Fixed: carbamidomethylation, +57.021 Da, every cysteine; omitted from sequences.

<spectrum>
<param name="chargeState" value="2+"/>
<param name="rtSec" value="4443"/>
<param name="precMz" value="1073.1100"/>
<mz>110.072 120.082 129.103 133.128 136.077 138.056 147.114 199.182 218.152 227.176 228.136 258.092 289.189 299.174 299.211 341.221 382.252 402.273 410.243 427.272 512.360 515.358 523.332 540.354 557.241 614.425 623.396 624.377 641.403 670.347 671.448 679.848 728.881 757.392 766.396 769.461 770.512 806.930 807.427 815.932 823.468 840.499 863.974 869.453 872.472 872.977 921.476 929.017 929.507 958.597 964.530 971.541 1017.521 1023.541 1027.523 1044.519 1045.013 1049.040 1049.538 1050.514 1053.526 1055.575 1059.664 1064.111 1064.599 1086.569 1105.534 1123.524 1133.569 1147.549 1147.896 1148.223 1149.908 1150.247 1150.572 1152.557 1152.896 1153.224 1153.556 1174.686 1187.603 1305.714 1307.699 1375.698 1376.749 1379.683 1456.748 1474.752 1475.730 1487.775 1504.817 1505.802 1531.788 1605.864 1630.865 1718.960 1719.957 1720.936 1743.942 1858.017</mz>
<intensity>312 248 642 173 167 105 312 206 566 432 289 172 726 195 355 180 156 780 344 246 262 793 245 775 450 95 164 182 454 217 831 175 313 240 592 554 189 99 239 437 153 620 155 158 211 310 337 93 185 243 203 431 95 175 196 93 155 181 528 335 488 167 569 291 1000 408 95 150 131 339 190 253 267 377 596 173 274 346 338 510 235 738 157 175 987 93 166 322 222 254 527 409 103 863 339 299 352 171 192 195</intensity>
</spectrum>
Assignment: KAVQLTQAMDTSTVGVLLAAK [99%]
Mods: none; Monoisotopic mass: 2144.1875 Da; Matched intensity: 67%; Protein: Protein transport protein Sec31A (SEC31A, O94979); Protein positions: 729-749; Organism: Homo sapiens; Neutral mass: 2144.205 Da; Residues the ladder does not order: K1-V3, S12-T13
Identified fragments: y(1)-H2O = 129.103, y(1) = 147.114, internal-LL-CO = 199.182, y(2) = 218.152, internal-LL = 227.176, internal-VQ = 228.136, y(3) = 289.189, internal-AVQ = 299.174, b(3) = 299.211, internal-VQL = 341.221, y(4) = 402.273, b(4)-NH3 = 410.243, b(4) = 427.272, a(5) = 512.360, y(5) = 515.358, b(5)-NH3 = 523.332, b(5) = 540.354, y(6) = 614.425, b(6)-H2O = 623.396, b(6)-NH3 = 624.377, b(6) = 641.403, y(7) = 671.448, b(13)-NH3 2+ = 679.848, b(14)-H2O 2+ = 728.881, b(15)-H2O 2+ = 757.392, b(15) 2+ = 766.396, b(7) = 769.461, y(8) = 770.512, b(16)-H2O 2+ = 806.930, b(16)-NH3 2+ = 807.427, b(16) 2+ = 815.932, b(8)-NH3 = 823.468, b(8) = 840.499, b(17) 2+ = 872.472, b(17) 2+ isotope = 872.977, b(18) 2+ = 929.017, y(10) = 958.597, b(19) 2+ = 964.530, b(9) = 971.541, prec-H2O 2+ = 1064.111, prec-NH3 2+ = 1064.599, b(10) = 1086.569, y(12) = 1174.686, b(11) = 1187.603, y(13) = 1305.714, b(13) = 1375.698, y(14) = 1376.749, b(14)-H2O = 1456.748, b(14) = 1474.752, y(15)-NH3 = 1487.775, y(15) = 1504.817, b(15) = 1531.788, y(16) = 1605.864, b(16) = 1630.865, y(17) = 1718.960, y(17) isotope = 1719.957, b(17) = 1743.942

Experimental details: Sample: Homo sapiens. Recorded for this sample: extract: whole proteome; method: triplex SILAC (light/medium/heavy), basic reversed-phase fractionation, Q Exactive; silac mix: light DMSO, medium lenalidomide 1 uM, heavy lenalidomide 10 uM; fraction: 20. Proteolysis: trypsin. Note that fragmentation was by HCD.